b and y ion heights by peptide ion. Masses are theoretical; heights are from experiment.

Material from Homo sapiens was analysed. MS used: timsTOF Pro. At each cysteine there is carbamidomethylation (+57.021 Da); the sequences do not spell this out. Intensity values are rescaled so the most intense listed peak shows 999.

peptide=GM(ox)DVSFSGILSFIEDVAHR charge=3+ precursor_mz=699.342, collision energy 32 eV
205.0641	551	b2
320.0911	785	b3
383.2150	255	y3
419.1595	655	b4
482.2834	386	y4
493.7563	737	y8^2
506.1915	586	b5
593.8144	999	y10^2
597.3104	668	y5
653.2599	338	b6
678.8671	413	y12^2
722.3832	586	y13^2
726.3529	558	y6
839.4334	675	y15^2
839.4370	758	y7
888.9676	613	y16^2
910.3975	200	b9
946.4811	551	y17^2
1023.4816	737	b10
1073.5375	158	y9
1186.6215	338	y10
1356.7271	448	y12

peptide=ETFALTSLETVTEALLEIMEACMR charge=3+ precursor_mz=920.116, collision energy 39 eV
306.1594	999	y2
378.1660	908	b3
449.2031	214	b4
466.1901	305	y3
537.2272	415	y4
562.2872	480	b5
576.7642	460	y9^2
663.3348	318	b6
666.2698	357	y5
733.3460	143	y12^2
797.3103	584	y6
863.4509	493	b8
910.3943	149	y7
1039.4369	58	y8
1093.5411	350	b10
1152.5210	357	y9
1265.6051	376	y10
1336.6422	156	y11

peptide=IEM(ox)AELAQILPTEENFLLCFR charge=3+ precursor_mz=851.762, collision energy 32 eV
390.1693	614	b3
595.3021	620	y4
708.3862	274	y5
713.3452	999	y11^2
769.8872	705	y12^2
774.3702	477	b7
826.4293	685	y13^2
855.4545	261	y6
902.4288	411	b8
969.4975	235	y7
1015.5129	372	b9
1128.5969	424	b10
1425.6831	783	y11

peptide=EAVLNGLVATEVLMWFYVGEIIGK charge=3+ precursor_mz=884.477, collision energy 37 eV
204.1343	672	y2
300.1554	902	b3
317.2183	345	y3
413.2395	351	b4
430.3024	605	y4
527.2824	527	b5
559.3450	527	y5
584.3038	133	b6
606.3266	484	y10^2
616.3665	999	y6
671.8469	636	y11^2
697.3879	309	b7
715.4349	406	y7
796.4564	496	b8
867.4935	424	b9
878.4982	720	y8
968.5411	406	b10
1025.5667	605	y9
1097.5837	448	b11
1196.6521	412	b12
1211.6459	236	y10
1309.7362	460	b13
1342.6864	369	y11
1440.7767	151	b14

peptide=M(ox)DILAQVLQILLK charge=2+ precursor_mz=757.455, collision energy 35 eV
260.1969	400	y2
263.0696	363	b2
373.2809	393	y3
376.1537	999	b3
486.3650	186	y4
489.2378	190	b4
560.2748	293	b5
614.4236	260	y5
688.3334	170	b6
727.5076	233	y6
787.4019	333	b7
826.5760	270	y7
900.4859	233	b8
954.6346	376	y8
1025.6718	180	y9
1028.5446	160	b9
1138.7559	166	y10
1251.8398	216	y11
1366.8668	150	y12

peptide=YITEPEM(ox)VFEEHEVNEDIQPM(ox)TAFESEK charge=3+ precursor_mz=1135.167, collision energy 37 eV
378.2024	678	b3
507.2449	685	b4
528.2393	926	y9^2
604.2977	496	b5
648.8107	372	y11^2
875.3875	999	b14^2
880.3757	576	b7
1055.4714	175	y9
1175.0150	160	b19^2
1449.1282	591	y24^2

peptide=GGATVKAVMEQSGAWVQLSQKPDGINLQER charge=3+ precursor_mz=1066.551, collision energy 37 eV
585.3173	999	y10^2
585.3355	556	b7
644.3217	867	b14^2
829.4526	232	y7
944.4796	787	y8
1015.0122	238	b20^2
1169.6273	205	y10
1287.6361	635	b14